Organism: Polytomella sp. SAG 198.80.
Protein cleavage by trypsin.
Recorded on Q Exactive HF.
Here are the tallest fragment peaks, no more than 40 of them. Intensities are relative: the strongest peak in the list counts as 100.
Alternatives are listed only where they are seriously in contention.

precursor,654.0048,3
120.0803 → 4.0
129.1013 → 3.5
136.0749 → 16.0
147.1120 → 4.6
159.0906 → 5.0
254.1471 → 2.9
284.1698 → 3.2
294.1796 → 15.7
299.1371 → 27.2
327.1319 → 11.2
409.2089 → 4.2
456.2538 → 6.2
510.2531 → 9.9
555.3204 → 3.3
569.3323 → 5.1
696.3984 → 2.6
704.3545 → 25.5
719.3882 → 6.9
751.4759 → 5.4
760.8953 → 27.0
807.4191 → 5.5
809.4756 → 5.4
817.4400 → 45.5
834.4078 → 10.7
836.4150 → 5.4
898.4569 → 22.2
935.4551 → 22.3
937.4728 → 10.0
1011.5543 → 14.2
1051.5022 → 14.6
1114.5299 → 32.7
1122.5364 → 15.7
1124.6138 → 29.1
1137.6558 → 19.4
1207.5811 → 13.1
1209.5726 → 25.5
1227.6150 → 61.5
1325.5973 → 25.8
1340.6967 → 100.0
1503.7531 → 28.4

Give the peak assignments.
immonium F (120.0803); y1-H2O (129.1013); immonium Y (136.0749); y1 (147.1120); y2 (294.1796); a2 (299.1371); b2 (327.1319); y3 (409.2089); y4 (510.2531); y12^2+ (704.3545); y13^2+ (760.8953); y14^2+ (817.4400); y10 (1207.5811); y13-NH3 (1503.7531)

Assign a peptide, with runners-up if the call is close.
YYLLSIRPELSDTDFK
Match confidence: 0.99
Alternatives: none in contention

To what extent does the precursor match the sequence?
The calculated m/z comes out at 654.0069, for an error of -3.2 ppm.